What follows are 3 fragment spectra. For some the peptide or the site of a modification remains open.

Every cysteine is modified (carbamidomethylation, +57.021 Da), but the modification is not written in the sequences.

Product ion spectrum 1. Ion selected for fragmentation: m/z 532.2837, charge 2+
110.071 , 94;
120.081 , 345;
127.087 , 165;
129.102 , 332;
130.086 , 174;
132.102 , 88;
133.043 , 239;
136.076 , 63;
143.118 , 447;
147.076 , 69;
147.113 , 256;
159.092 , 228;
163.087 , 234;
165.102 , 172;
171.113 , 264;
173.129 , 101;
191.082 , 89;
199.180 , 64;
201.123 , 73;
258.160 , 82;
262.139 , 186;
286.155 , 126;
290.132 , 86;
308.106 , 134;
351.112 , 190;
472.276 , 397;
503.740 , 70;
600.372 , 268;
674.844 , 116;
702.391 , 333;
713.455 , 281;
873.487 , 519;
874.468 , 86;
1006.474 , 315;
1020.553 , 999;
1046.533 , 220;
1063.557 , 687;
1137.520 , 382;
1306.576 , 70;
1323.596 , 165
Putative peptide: [Carbamyl]-FCIKPIDK - 90%
Formula: C48H78N12O13S
Calculated monoisotopic mass: 1062.5532 Da
Explained intensity: 46%
Backbone bonds with an ion: 6 of 7
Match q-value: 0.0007
Fragment assignments:
120.081 imm. F
129.102 y1-H2O+
130.086 y1-NH3+
133.043 imm. C(cam)
147.113 y1+
163.087 a1+
191.082 b1+
262.139 y2+
351.112 b2+
472.276 y4+
600.372 y5+
713.455 y6+
873.487 y7+
1063.557 precursor+

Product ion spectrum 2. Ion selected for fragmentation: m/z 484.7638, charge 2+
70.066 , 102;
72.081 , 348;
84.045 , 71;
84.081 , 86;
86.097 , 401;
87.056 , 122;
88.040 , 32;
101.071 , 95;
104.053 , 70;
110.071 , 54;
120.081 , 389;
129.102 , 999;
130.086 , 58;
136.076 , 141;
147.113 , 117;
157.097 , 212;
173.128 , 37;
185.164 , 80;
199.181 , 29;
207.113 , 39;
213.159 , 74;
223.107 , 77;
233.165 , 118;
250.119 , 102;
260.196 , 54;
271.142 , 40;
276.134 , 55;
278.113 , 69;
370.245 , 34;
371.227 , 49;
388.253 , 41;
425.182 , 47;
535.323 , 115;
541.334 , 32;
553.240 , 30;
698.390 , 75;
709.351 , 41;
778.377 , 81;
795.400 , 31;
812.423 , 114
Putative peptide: GVNYFQIK - 99%
Formula: C46H69N11O12
Calculated monoisotopic mass: 967.5127 Da
Explained intensity: 82%
Backbone bonds with an ion: 6 of 7
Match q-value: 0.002
Fragment assignments:
72.081 imm. V
84.045 imm. Q-NH3
84.081 imm. K-NH3
86.097 imm. L/I
87.056 imm. N
101.071 imm. Q
120.081 imm. F
129.102 a2+
130.086 y1-NH3+
136.076 imm. Y
147.113 y1+
157.097 b2+
250.119 int. NY-CO
260.196 y2+
271.142 b3+
276.134 int. FQ
278.113 int. NY
370.245 y3-H2O+
371.227 y3-NH3+
388.253 y3+
425.182 int. NYF
535.323 y4+
553.240 int. NYFQ
698.390 y5+
795.400 y6-NH3+
812.423 y6+

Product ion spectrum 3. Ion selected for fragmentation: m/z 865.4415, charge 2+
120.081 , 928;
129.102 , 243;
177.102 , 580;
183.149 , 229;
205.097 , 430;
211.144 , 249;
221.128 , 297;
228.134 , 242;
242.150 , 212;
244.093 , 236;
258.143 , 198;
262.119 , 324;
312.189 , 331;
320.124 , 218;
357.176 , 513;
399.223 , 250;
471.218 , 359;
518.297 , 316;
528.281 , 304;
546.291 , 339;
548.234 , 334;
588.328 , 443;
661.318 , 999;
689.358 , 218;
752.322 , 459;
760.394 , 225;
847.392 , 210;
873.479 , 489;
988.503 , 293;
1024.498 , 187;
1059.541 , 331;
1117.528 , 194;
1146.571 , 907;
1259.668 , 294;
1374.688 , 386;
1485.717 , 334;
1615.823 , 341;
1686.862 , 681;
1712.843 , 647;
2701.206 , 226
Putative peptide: [Carbamyl]-ALQDLSADLAAARDEK - 75%; none of these - 25%
Fragment assignments:
129.102 y1-H2O+
228.134 b2+
258.143 y2-H2O+
357.176 int. LQD
471.218 b4+
689.358 y6+
760.394 y7+
873.479 y8+
988.503 y9+
1024.498 b10-NH3+
1059.541 y10+
1146.571 y11+
1259.668 y12+
1374.688 y13+
1485.717 y14-NH3+
1615.823 y15+

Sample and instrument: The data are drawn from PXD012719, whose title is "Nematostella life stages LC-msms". Source organism: Nematostella vectensis. The digestion used trypsin. The measurements were made on Q Exactive. Multiply charged fragments may be listed at their singly charged m/z, since the data were charge-deconvoluted.